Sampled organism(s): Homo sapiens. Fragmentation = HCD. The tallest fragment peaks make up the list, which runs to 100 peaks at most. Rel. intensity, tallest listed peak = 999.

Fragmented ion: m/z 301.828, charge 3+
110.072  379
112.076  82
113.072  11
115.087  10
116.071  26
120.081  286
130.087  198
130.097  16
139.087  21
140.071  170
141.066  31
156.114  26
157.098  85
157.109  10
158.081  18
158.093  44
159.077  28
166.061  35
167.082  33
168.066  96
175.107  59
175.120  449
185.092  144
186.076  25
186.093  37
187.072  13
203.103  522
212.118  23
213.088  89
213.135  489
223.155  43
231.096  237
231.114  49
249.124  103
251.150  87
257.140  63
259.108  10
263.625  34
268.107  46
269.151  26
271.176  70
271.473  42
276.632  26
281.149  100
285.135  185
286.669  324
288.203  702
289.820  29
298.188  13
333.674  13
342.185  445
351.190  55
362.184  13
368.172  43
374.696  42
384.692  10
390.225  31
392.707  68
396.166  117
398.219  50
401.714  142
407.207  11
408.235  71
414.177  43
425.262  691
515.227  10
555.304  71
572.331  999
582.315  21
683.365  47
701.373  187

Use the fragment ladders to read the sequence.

Precursor: m/z 301.828; charge: 3+; neutral mass: 902.462 Da.

y ladder as read from the C-terminus, with water plus a proton (19.018) as the base:
y1 175.120: +156.102 = R
y2 288.203: +113.083 = L/I
y3 425.262: +137.059 = H
y4 572.331: +147.069 = F
y5 701.373: +129.042 = E
Step from the final y ion to the whole peptide (MH+): 202.10 = possibly A + M, or T + T

What the steps support is <gap 202.10>EFHLR; they leave the rest open. L stands for leucine or isoleucine, which have the same mass.

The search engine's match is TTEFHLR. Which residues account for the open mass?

The gap of 202.10 is TT, calculated 202.095.
Total: 902.461 Da calculated, 902.462 Da from the precursor.

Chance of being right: 0.99
Explained peaks:
- immonium H, 110.072
- immonium F, 120.081
- y1-H2O, 157.109
- y1-NH3, 158.093
- a2, 175.107
- y1, 175.120
- b2-H2O, 185.092
- b2-H2O 13C, 186.093
- b2, 203.103
- internal-TE-H2O, 213.088
- y3++, 213.135
- internal-HL-CO, 223.155
- internal-TE, 231.096
- internal-HL, 251.150
- internal-FH-CO, 257.140
- y2-NH3, 271.176
- internal-FH, 285.135
- y4++, 286.669
- y2, 288.203
- y5-H2O++, 342.185
- y5++, 351.190
- y6-H2O++, 392.707
- internal-EFH-H2O, 396.166
- internal-FHL, 398.219
- y6++, 401.714
- y3-NH3, 408.235
- internal-EFH, 414.177
- y3, 425.262
- internal-TEFH, 515.227
- y4-NH3, 555.304
- y4, 572.331
- y5-H2O, 683.365
- y5, 701.373